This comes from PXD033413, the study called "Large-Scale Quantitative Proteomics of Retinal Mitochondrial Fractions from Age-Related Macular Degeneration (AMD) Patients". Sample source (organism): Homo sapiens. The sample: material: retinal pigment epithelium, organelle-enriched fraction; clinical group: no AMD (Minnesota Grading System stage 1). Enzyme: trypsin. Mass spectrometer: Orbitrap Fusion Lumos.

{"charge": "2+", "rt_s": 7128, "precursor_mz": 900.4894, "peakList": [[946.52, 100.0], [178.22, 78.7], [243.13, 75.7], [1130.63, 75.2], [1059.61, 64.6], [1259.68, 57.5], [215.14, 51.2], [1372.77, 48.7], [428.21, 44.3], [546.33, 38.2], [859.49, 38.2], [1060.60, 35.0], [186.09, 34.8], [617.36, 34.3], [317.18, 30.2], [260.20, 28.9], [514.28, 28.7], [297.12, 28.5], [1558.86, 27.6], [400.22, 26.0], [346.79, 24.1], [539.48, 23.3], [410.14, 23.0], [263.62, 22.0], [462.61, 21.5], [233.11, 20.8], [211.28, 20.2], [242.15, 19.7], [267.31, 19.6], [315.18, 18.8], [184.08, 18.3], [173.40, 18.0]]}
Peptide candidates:
1) LEGQLEALSLEASQALK, 0.99
Formula: C78H134N20O28 | Monoisotopic mass: 1798.9676 Da | Mass error: -1.9 ppm | Matched intensity: 62% | Bonds covered: 10 of 16 | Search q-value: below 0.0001 | Observed mass: 1798.964 Da
Explained peaks:
  186.09 internal GQ
  215.14 a2
  242.15 internal QL
  243.13 b2
  260.20 y2
  400.22 a4
  428.21 b4
  546.33 y5
  617.36 y6
  859.49 y8
  946.52 y9
  1059.61 y10
  1130.63 y11
  1259.68 y12
  1372.77 y13